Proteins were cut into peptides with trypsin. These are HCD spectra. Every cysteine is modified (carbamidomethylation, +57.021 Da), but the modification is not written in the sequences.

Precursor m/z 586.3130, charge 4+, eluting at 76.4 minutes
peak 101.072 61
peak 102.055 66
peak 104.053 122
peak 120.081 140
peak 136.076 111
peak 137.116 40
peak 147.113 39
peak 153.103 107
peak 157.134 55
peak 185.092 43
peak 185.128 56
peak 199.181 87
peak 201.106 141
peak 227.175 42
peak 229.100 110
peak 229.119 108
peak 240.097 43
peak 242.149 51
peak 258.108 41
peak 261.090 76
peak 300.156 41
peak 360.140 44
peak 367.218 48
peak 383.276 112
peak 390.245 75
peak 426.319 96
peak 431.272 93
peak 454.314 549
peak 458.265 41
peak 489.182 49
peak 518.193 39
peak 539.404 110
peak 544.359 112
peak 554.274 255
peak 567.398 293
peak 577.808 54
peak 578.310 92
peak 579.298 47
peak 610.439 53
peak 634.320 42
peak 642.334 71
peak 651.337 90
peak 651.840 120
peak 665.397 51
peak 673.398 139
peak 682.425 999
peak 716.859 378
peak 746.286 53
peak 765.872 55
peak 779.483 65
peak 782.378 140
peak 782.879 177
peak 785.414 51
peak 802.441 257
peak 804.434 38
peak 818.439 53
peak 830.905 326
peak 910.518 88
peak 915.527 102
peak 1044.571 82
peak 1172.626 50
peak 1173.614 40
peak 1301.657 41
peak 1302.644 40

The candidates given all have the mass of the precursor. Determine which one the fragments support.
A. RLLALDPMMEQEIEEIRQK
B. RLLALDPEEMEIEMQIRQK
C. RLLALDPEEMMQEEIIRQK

It is A, RLLALDPMMEQEIEEIRQK.

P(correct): 0.99
Matched peaks:
m/z 101.072: imm(Q)
m/z 102.055: imm(E)
m/z 104.053: imm(M)
m/z 147.113: y1
m/z 157.134: int. LA-28
m/z 185.128: int. LA
m/z 199.181: int. LL-28
m/z 201.106: int. PM-28
m/z 227.175: int. LL
m/z 229.100: int. PM
m/z 229.119: int. LD
m/z 240.097: int. EQ-18
m/z 258.108: int. EQ
m/z 261.090: int. ME
m/z 300.156: int. ALD
m/z 360.140: int. PMM
m/z 383.276: b3
m/z 390.245: b7^2
m/z 426.319: a4
m/z 431.272: y3
m/z 454.314: b4
m/z 458.265: y7^2
m/z 489.182: int. PMME
m/z 518.193: int. MEQE
m/z 539.404: a5
m/z 544.359: y4
m/z 554.274: y13^3
m/z 567.398: b5
m/z 577.808: y9-18^2
m/z 578.310: y9-17^2
m/z 642.334: y10-18^2
m/z 651.337: y10^2
m/z 651.840: y10^2 M+1
m/z 665.397: b6-17
m/z 673.398: y5
m/z 682.425: b6
m/z 716.859: y11^2
m/z 746.286: int. PMMEQE
m/z 779.483: b7
m/z 782.378: y12^2
m/z 782.879: y12^2 M+1
m/z 785.414: y6-17
m/z 802.441: y6
m/z 830.905: y13^2
m/z 910.518: b8
m/z 915.527: y7
m/z 1044.571: y8
m/z 1172.626: y9